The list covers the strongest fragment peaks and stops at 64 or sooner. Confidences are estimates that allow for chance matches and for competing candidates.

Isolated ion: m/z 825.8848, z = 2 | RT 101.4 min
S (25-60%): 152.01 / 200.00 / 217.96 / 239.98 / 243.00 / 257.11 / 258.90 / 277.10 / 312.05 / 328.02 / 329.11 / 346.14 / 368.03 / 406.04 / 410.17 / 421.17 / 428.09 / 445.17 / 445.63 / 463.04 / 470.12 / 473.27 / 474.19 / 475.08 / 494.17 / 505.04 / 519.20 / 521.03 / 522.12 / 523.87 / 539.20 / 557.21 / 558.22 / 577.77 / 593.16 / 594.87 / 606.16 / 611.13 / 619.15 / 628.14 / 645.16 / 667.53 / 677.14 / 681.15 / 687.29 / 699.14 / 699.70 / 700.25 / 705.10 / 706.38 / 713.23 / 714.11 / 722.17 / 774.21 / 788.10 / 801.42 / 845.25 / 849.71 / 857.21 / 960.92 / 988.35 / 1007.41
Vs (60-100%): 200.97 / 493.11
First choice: VSFEELTAEGNQQQA, confident, 99%
Modifications: none
Matched intensity: 21%
Protein: Trigger factor (tig, Q0KBK5)
Ions assigned: 774.21 = y7, 463.04 = b4, 705.10 = b6, 474.19 = y4, 200.00 = y2-H2O, 217.96 = y2, 845.25 = y8, 645.16 = y6, 346.14 = y3, 988.35 = b9-H2O, 328.02 = y3-H2O, 677.14 = a6

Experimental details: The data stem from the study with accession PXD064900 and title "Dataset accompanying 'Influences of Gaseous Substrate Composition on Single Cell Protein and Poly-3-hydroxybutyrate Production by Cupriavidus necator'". The analysed material came from Cupriavidus necator H16. Cell lysis and trypsin digestion by pressure cycling; nanoLC 240 min on Ultimate 3000 with Orbitrap Fusion Lumos, data-dependent OT-IT acquisition; label-free quantification in Proteome Discoverer. Conditions of this sample: strain: H16 (ATCC 17699); material: cell pellet; medium: defined minimal medium DSM 55 modified. Enzyme used for proteolysis: trypsin. Instrument for these spectra: Orbitrap Fusion Lumos. Low-resolution MS/MS; allow 0.5 m/z on fragment masses.